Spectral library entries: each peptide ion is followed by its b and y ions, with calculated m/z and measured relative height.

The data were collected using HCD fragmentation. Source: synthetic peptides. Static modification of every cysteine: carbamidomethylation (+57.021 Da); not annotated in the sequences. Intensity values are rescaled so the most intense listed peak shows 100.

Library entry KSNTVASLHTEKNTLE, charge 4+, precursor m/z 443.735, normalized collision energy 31
148.060 : 48 = y1,
216.134 : 3 = b2,
261.145 : 16 = y2,
330.177 : 14 = b3,
347.189 : 3 = b10³⁺,
431.225 : 100 = b4,
486.243 : 23 = y8²⁺,
530.293 : 16 = b5,
542.293 : 4 = b15³⁺,
542.785 : 4 = y9²⁺,
586.301 : 16 = y10²⁺,
604.330 : 9 = y5,
621.820 : 93 = y11²⁺,
733.373 : 5 = y6,
834.420 : 16 = y7,
971.479 : 9 = y8

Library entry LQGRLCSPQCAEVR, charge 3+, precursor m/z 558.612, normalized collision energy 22
175.119 : 2 = y1,
228.140 : 1 = b4²⁺,
237.637 : 1 = y4²⁺,
242.150 : 25 = b2,
274.187 : 10 = y2,
284.682 : 1 = b5²⁺,
299.171 : 1 = b3,
317.652 : 5 = y5²⁺,
364.697 : 7 = b6²⁺,
381.682 : 1 = y6²⁺,
403.230 : 5 = y3,
408.213 : 14 = b7²⁺,
430.208 : 51 = y7²⁺,
455.272 : 1 = b4,
456.740 : 5 = b8²⁺,
473.724 : 7 = y8²⁺,
474.267 : 13 = y4,
520.769 : 21 = b9²⁺,
553.740 : 1 = y9²⁺,
568.357 : 2 = b5,
600.784 : 7 = b10²⁺,
610.282 : 1 = y10²⁺,
634.298 : 32 = y5,
636.303 : 5 = b11²⁺,
688.332 : 2 = y11²⁺,
700.824 : 10 = b12²⁺,
716.843 : 100 = y12²⁺,
728.387 : 3 = b6,
750.358 : 1 = b13²⁺,
762.356 : 6 = y6,
780.872 : 26 = y13²⁺,
815.419 : 19 = b7,
859.409 : 14 = y7,
946.441 : 3 = y8,
1040.531 : 2 = b9,
1106.472 : 1 = y9

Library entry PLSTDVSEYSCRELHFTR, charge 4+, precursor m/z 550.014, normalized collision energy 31
175.119 : 25 = y1,
211.144 : 34 = b2,
276.167 : 5 = y2,
280.651 : 8 = y4²⁺,
298.176 : 10 = b3,
337.193 : 8 = y5²⁺,
423.235 : 16 = y3,
456.887 : 18 = y10³⁺,
499.902 : 4 = y11³⁺,
514.251 : 44 = b5,
528.912 : 16 = y12³⁺,
559.780 : 10 = y8²⁺,
560.294 : 20 = y4,
561.935 : 6 = y13³⁺,
603.296 : 47 = y9²⁺,
613.319 : 8 = b6,
633.960 : 10 = y15³⁺,
662.971 : 19 = y16³⁺,
684.828 : 58 = y10²⁺,
749.349 : 48 = y11²⁺,
762.835 : 7 = b13²⁺,
792.865 : 100 = y12²⁺,
842.399 : 24 = y13²⁺,
899.912 : 52 = y14²⁺,
950.436 : 13 = y15²⁺,
993.952 : 10 = y16²⁺

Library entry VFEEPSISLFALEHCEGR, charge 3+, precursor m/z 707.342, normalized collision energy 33
175.119 : 8 = y1,
181.095 : 2 = y3²⁺,
232.140 : 16 = y2,
247.144 : 69 = b2,
329.640 : 2 = y5²⁺,
361.183 : 7 = y3,
376.187 : 29 = b3,
450.703 : 2 = y7²⁺,
486.222 : 5 = y8²⁺,
505.229 : 6 = b4,
521.214 : 19 = y4,
559.756 : 13 = y9²⁺,
616.298 : 10 = y10²⁺,
658.273 : 48 = y5,
659.814 : 28 = y11²⁺,
716.356 : 15 = y12²⁺,
759.872 : 16 = y13²⁺,
787.315 : 41 = y6,
808.398 : 100 = y14²⁺,
872.920 : 7 = y15²⁺,
900.399 : 48 = y7,
937.441 : 9 = y16²⁺,
971.436 : 62 = y8,
973.454 : 6 = b17²⁺,
1010.975 : 2 = y17²⁺,
1118.505 : 66 = y9,
1231.589 : 21 = y10,
1318.621 : 43 = y11,
1431.705 : 4 = y12,
1518.737 : 5 = y13